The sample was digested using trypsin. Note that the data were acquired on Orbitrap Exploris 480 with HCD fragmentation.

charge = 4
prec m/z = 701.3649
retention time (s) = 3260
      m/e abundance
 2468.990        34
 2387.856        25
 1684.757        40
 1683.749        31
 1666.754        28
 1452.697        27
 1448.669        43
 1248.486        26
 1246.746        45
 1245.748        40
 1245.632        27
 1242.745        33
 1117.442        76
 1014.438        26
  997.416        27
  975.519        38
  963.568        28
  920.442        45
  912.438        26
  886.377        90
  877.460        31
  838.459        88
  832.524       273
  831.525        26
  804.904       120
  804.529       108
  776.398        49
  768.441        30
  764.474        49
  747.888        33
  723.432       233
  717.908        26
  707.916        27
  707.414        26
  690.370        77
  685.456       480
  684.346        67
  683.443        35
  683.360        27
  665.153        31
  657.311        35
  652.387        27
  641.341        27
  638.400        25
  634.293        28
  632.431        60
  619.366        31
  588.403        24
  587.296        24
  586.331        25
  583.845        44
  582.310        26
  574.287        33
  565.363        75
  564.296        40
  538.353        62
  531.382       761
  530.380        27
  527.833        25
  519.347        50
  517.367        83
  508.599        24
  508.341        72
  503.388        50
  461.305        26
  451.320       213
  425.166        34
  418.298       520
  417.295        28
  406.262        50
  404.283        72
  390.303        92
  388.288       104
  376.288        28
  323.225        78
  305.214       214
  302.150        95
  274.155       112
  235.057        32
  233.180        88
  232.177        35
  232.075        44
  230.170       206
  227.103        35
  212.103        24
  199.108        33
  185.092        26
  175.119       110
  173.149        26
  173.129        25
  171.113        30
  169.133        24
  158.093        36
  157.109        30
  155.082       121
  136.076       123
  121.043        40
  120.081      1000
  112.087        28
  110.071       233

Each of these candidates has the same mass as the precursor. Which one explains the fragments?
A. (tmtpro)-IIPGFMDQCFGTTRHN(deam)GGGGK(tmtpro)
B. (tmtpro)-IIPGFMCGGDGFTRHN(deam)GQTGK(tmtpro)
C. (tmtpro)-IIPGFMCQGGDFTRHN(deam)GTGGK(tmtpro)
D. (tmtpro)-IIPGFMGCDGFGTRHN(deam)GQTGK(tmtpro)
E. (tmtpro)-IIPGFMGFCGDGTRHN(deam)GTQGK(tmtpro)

C, which is (tmtpro)-IIPGFMCQGGDFTRHN(deam)GTGGK(tmtpro). Matching the b and y ions to the spectrum gives 9 for A, 8 for B, 16 for C, 8 for D and 8 for E.

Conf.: 99%
Fragment ions: Imm-H at 110.071, Imm-R-NH3 at 112.087, Imm-F at 120.081, internal PG at 155.082, internal CQ at 232.075, internal MC at 235.057, internal PGF at 302.150, cleaved tag at 305.214, a1 at 390.303, b1 at 418.298, y1 at 451.320, a2 at 503.388, y2 at 508.341, b2 at 531.382, y3 at 565.363, b4 at 685.456, y10++ at 690.370, y5 at 723.432, y11++ at 747.888, y12++ at 776.398, a5 at 804.529, y13++ at 804.904, b5 at 832.524, y6 at 838.459, y15++ at 920.442, b6 at 963.568, y7 at 975.519